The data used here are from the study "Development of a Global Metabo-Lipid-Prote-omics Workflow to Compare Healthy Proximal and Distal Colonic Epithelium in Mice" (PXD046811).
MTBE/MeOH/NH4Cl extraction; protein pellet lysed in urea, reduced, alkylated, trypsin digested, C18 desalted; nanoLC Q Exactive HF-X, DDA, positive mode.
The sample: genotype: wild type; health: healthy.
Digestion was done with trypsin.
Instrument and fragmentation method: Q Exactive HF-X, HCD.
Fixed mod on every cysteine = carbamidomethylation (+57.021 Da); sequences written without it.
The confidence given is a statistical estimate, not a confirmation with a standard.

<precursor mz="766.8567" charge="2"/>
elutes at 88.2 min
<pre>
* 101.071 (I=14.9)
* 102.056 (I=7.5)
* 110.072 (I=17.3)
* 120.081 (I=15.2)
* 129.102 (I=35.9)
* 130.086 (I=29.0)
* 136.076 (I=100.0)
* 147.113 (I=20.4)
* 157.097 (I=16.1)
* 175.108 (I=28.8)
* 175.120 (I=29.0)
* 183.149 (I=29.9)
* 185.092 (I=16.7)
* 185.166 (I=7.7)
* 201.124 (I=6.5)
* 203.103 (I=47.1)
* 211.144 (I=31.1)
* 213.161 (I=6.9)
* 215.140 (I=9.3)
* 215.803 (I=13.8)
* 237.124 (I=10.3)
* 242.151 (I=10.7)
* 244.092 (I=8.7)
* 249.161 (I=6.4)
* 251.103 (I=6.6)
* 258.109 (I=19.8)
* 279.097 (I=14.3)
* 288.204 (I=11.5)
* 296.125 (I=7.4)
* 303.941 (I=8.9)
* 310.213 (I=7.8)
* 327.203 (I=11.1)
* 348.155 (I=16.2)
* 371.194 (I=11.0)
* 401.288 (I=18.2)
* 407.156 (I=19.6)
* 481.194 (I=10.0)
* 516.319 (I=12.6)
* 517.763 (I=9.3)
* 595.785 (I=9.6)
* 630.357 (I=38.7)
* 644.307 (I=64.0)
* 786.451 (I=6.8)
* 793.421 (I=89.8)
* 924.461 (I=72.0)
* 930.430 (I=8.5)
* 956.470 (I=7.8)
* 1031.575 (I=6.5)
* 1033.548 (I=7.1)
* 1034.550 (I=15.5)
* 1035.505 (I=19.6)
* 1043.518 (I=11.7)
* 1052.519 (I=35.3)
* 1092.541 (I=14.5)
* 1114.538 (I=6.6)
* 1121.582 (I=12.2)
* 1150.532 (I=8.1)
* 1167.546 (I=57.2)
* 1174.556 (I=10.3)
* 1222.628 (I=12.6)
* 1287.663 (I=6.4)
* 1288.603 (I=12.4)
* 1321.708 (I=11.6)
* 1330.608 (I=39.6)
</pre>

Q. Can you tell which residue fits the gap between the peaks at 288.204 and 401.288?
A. The spacing comes out at 113.084. That corresponds to leucine or isoleucine (L/I), residue mass 113.084.

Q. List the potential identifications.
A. TTYDQMYNDLLR
Probability: 0.99

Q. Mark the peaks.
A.
175.120  y1
288.204  y2
401.288  y3
516.319  y4
630.357  y5
793.421  y6
924.461  y7
1052.519  y8
1167.546  y9
1330.608  y10
203.103  b2
481.194  b4
517.763  y8-H2O^2
185.092  b2-H2O
348.155  b3-H2O
175.108  a2
244.092  DQ internal
251.103  YD-CO internal
279.097  YD internal
407.156  YDQ internal
101.071  immonium Q
136.076  immonium Y

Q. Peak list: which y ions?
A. y1, y2, y3, y4, y5, y6, y7, y8, y9 and y10.

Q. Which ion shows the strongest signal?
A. m/z 136.076 is immonium Y: the immonium ion of tyrosine.

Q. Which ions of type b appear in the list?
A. b2 and b4.